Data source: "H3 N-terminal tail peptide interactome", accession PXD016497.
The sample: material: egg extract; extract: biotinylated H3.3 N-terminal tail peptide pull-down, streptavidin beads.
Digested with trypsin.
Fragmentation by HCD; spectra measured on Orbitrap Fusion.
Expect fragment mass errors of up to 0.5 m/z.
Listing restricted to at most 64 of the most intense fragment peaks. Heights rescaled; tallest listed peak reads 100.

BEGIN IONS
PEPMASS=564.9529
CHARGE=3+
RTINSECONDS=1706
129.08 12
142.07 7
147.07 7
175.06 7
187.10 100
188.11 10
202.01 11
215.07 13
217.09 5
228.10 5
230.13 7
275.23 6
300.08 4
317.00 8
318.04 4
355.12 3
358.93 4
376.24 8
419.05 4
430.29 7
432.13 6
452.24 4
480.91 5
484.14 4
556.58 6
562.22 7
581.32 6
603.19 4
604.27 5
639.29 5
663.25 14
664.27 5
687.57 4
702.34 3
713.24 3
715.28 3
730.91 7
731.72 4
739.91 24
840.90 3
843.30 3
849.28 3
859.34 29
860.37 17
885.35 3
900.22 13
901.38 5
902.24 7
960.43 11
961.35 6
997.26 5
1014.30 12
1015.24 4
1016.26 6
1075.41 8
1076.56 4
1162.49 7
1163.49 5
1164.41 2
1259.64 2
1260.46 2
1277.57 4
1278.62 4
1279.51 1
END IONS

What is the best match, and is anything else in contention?
TISNDSDTPVTWTKK
Confidence: firm

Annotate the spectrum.
m/z 147.07: y1
m/z 275.23: y2
m/z 376.24: y3
m/z 562.22: y4
m/z 663.25: y5
m/z 859.34: y7
m/z 430.29: y7²⁺
m/z 960.43: y8
m/z 480.91: y8²⁺
m/z 1075.41: y9
m/z 1162.49: y10
m/z 1277.57: y11
m/z 639.29: y11²⁺
m/z 739.91: y13²⁺
m/z 215.07: b2
m/z 187.10: a2
m/z 129.08: y1-H2O or y2-H2O²⁺
m/z 664.27: y5+i
m/z 860.37: y7+i
m/z 961.35: y8+i
m/z 1076.56: y9+i
m/z 1163.49: y10+i